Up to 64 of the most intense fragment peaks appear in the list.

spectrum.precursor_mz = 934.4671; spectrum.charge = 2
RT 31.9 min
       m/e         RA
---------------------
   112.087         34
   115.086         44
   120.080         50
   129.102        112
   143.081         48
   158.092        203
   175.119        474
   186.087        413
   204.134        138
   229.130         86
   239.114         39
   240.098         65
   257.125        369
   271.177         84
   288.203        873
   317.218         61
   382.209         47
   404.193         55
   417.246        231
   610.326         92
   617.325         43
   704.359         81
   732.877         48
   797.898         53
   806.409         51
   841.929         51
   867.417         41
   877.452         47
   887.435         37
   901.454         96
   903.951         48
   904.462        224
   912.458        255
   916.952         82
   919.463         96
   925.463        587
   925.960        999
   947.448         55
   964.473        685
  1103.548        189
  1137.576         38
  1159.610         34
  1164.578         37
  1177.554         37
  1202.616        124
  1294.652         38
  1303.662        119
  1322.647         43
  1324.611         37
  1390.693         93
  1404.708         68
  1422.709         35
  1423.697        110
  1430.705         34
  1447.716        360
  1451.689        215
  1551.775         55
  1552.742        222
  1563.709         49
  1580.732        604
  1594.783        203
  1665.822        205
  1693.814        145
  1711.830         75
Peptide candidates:
1. NAAFGSTVRPYSAEELR - 0.99
PTMs: none; Formula: C81H126N24O27; Monoisotopic mass: 1866.9224 Da; Precursor error: -1.5 ppm; Matched intensity: 87%; Cleavages seen: 13 of 16; Precursor neutral mass: 1866.920 Da
Ion assignments:
| m/z | ion |
|---|---|
| 112.087 | R-NH3 immonium |
| 115.086 | int. AA-CO |
| 120.080 | F immonium |
| 143.081 | int. AA |
| 158.092 | a2 |
| 175.119 | y1 |
| 186.087 | b2 |
| 229.130 | a3 |
| 239.114 | b3-H2O |
| 240.098 | b3-NH3 |
| 257.125 | b3 |
| 271.177 | y2-NH3 |
| 288.203 | y2 |
| 404.193 | b4 |
| 417.246 | y3 |
| 610.326 | y10++ |
| 617.325 | y5 |
| 704.359 | y6 |
| 732.877 | y13++ |
| 797.898 | y14-NH3++ |
| 806.409 | y14++ |
| 841.929 | y15++ |
| 867.417 | y7 |
| 877.452 | y16++ |
| 887.435 | b9-NH3 |
| 904.462 | b9 |
| 925.463 | prec-H2O++ |
| 925.960 | prec-NH3++ |
| 947.448 | y8-NH3 |
| 964.473 | y8 |
| 1103.548 | y9-NH3 |
| 1164.578 | b11 |
| 1202.616 | y10-NH3 |
| 1294.652 | a13 |
| 1303.662 | y11-NH3 |
| 1322.647 | b13 |
| 1390.693 | y12-NH3 |
| 1423.697 | a14 |
| 1447.716 | y13-NH3 |
| 1451.689 | b14 |
| 1552.742 | a15 |
| 1563.709 | b15-NH3 |
| 1580.732 | b15 |
| 1594.783 | y14-NH3 |
| 1665.822 | y15-NH3 |
| 1693.814 | b16 |

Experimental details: The sample was obtained from Prevotella intermedia ATCC 25611 = DSM 20706. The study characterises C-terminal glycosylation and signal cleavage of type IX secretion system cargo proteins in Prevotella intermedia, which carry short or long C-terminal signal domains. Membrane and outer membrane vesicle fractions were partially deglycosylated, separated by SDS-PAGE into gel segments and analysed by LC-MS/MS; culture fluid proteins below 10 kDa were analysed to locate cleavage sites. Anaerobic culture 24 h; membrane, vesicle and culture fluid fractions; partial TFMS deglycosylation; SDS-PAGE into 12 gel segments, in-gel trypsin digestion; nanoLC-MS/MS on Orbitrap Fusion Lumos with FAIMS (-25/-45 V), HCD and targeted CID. Sample details: strain: ATCC 25611; medium: brain-heart infusion and tryptic soy broth with hemin, vitamin K and cysteine; time: 24 h growth. Protease: trypsin. Instrument | Orbitrap Fusion Lumos.